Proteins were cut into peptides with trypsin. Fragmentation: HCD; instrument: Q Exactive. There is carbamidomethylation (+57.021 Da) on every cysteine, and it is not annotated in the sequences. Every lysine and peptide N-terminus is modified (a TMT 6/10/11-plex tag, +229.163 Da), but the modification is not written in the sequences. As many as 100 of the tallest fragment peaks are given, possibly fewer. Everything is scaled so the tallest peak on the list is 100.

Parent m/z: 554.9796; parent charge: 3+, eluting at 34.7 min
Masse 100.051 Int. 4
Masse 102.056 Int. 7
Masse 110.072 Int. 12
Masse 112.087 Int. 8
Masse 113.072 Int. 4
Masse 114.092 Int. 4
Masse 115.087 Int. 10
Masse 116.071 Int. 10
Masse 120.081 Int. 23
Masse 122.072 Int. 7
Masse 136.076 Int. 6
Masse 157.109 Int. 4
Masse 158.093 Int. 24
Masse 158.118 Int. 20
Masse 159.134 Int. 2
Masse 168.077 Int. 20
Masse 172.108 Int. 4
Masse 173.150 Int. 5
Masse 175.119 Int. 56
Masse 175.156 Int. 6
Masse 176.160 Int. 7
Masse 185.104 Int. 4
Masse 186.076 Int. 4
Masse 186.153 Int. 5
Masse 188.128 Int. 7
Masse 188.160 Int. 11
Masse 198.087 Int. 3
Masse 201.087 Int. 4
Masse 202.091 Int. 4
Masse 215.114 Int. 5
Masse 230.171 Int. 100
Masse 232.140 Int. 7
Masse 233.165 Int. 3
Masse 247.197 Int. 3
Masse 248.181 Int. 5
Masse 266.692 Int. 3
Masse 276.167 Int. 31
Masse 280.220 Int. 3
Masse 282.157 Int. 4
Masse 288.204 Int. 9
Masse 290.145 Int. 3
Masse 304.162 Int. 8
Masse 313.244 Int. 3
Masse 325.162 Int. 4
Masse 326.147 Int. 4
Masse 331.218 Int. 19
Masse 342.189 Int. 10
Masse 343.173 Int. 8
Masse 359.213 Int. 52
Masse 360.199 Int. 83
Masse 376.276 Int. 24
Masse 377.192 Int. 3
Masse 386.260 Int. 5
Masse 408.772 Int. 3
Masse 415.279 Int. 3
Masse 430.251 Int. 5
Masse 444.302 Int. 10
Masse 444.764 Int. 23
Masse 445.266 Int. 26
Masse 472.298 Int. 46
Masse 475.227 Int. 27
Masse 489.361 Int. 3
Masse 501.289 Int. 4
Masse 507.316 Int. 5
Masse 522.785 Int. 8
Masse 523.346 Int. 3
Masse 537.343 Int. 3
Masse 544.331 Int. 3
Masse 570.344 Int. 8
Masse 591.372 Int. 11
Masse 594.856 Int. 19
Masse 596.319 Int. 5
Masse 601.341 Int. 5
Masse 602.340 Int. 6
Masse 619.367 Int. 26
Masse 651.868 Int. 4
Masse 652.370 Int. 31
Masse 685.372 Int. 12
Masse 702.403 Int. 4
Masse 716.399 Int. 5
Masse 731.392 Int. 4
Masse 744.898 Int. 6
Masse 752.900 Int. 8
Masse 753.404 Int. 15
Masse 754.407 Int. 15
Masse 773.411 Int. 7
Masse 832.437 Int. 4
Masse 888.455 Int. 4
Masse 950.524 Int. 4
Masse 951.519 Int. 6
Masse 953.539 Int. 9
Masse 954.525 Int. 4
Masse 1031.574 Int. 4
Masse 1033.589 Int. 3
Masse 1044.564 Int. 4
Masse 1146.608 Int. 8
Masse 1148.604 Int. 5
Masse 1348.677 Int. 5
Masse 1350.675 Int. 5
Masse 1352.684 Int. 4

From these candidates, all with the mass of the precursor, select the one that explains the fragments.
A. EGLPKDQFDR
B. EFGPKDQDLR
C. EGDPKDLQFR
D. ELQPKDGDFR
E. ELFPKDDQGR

Final answer: E, ELFPKDDQGR. How many b and y ions match? 4 for A, 4 for B, 3 for C, 5 for D and 14 for E.

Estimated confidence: secure
Fragment annotation:
- E immonium, 102.056
- R-NH3 immonium, 112.087
- F immonium, 120.081
- y1-H2O, 157.109
- y1-NH3, 158.093
- y1, 175.119
- y2-NH3, 215.114
- cleaved tag, 230.171
- y2, 232.140
- a1, 331.218
- y3-H2O, 342.189
- y3-NH3, 343.173
- b1, 359.213
- y3, 360.199
- a2, 444.302
- b2, 472.298
- y4, 475.227
- y7^2, 522.785
- b5^2, 537.343
- int(PKD), 570.344
- a3, 591.372
- b6^2, 594.856
- y8^2, 596.319
- b3, 619.367
- b7^2, 652.370
- int(PKDD), 685.372
- b8^2, 716.399
- y7, 1044.564